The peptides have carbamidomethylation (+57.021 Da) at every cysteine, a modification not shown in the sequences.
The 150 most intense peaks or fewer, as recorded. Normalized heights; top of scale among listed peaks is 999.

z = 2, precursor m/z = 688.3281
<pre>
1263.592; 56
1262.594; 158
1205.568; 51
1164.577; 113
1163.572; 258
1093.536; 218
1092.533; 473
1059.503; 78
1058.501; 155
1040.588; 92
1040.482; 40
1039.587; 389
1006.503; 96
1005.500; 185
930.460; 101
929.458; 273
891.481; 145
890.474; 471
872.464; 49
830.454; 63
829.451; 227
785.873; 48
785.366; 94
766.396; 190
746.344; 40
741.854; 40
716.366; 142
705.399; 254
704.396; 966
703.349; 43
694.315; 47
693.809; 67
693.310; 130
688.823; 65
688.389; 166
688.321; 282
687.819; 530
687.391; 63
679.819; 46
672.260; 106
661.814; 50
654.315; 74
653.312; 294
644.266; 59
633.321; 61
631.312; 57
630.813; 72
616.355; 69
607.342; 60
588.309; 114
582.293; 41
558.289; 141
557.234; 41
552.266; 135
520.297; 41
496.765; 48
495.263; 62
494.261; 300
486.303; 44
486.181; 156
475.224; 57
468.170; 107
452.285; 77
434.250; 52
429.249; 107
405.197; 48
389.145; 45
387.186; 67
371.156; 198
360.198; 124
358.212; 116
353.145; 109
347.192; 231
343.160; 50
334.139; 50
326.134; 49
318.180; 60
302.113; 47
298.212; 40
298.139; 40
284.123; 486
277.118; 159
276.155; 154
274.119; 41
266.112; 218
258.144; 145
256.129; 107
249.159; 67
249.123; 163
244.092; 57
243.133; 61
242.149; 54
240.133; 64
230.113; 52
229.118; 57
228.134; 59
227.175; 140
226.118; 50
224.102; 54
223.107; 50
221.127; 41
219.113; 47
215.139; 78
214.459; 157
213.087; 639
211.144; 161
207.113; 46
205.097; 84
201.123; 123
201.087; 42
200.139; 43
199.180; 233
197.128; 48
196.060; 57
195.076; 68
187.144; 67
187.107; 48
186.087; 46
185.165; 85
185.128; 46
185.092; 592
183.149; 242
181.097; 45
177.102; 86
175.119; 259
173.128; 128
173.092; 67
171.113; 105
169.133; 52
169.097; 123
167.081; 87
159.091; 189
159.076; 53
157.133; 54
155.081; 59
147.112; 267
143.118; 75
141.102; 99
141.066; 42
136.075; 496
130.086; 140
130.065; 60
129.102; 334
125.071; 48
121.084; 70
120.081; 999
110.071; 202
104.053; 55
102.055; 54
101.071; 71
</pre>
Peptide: DPASDWPLFAEK
Reliability: firm
Mods: none | Molecular formula: C64H90N14O20 | Theoretical neutral mass: 1374.6456 Da | Backbone bonds with an ion: 11 of 11 | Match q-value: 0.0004 | Residues whose order the peaks leave open: none
Peak labels: imm. F at 120.08; y6 at 704.40; b2 at 213.09; a2 at 185.09; b3 at 284.12; y9 at 1092.53; y7 at 890.47; y1-H2O at 129.10; y4 at 494.26; y1 at 147.11; y10 at 1163.57; y6+i at 705.40; internal PL-CO at 183.15; y3 at 347.19; y9+i at 1093.54; b3-H2O at 266.11; b4 at 371.16; imm. W at 159.09; y8 at 1005.50; internal PL at 211.14; b5 at 486.18; y2 at 276.16; y2-H2O at 258.14; y7+i at 891.48; internal PLFAE at 558.29; y1-NH3 at 130.09; internal PA at 169.10; internal PLF at 358.21; y10+i at 1164.58; b4-H2O at 353.15; a3 at 256.13; b5-H2O at 468.17; internal PLFA at 429.25; b6 at 672.26; internal PA-CO at 141.10; y8+i at 1006.50; y11(2+) at 630.81; imm. F+i at 121.08; b2-H2O at 195.08; internal AE-CO at 173.09; y4+i at 495.26; y5 at 607.34; a6 at 644.27; y11(2+)+i at 631.31; imm. E at 102.06; internal AS at 159.08; a4 at 343.16; y7-H2O at 872.46; internal FA at 219.11; internal DW at 302.11; precursor-NH3(2+) at 679.82; internal SDW at 389.15; internal AS-H2O at 141.07; internal AE at 201.09; internal PASDW at 557.23; internal DW-CO at 274.12; y10(2+) at 582.29

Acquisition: Metaproteogenomic study of filamentous chemosynthetic microbial biofilms at a shallow-water CO2/H2S gas vent, comparing a young biofilm (grown 4 days on glass slides) with an established filament community on rocks. One sample of each stage was analysed by label-free metaproteomics, with metagenomes used for protein identification. Sample details: organism: microbial mat metagenome (Epsilon- and Gammaproteobacteria); material: filamentous microbial biofilm; setting: shallow-water marine gas vent, about 3 m depth; extract: total protein, Laemmli buffer and urea, in-gel trypsin digest; method: label-free nanoLC-MS/MS, C18, Q Exactive HF, data-dependent acquisition. The protease here was trypsin.